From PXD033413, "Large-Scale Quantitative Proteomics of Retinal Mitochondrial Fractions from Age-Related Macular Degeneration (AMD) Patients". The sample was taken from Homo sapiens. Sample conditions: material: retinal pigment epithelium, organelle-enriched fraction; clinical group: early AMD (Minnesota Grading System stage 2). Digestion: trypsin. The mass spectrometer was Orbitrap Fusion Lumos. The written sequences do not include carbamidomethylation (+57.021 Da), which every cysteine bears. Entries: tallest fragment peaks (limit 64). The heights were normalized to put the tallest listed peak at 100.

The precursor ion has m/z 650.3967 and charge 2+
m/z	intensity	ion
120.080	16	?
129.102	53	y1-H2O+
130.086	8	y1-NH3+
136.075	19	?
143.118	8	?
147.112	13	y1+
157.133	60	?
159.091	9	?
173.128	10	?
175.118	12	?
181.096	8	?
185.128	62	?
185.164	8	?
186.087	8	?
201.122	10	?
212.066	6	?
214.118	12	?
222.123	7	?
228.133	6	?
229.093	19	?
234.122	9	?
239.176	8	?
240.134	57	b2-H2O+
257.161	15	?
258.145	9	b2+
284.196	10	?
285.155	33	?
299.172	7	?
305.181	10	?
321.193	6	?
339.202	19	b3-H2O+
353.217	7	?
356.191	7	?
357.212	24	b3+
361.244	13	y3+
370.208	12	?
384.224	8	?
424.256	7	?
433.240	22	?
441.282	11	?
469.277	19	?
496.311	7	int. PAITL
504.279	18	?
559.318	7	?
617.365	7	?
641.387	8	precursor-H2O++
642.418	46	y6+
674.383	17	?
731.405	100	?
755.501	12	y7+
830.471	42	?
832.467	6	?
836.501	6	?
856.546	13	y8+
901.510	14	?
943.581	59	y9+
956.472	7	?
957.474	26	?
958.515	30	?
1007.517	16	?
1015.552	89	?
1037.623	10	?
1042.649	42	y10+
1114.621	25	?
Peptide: EKVSTLPAITLK
Certainty: 99%
Modified residues: none
Formula: C59H106N14O18
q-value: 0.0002
From protein: Cathepsin D (CTSD, P07339)
Protein positions: 330-341
Precursor neutral mass: 1298.779 Da
Specificity: one end was not made by the enzyme
Stretches of unproven order: E1-K2, P7-I9, T10-L11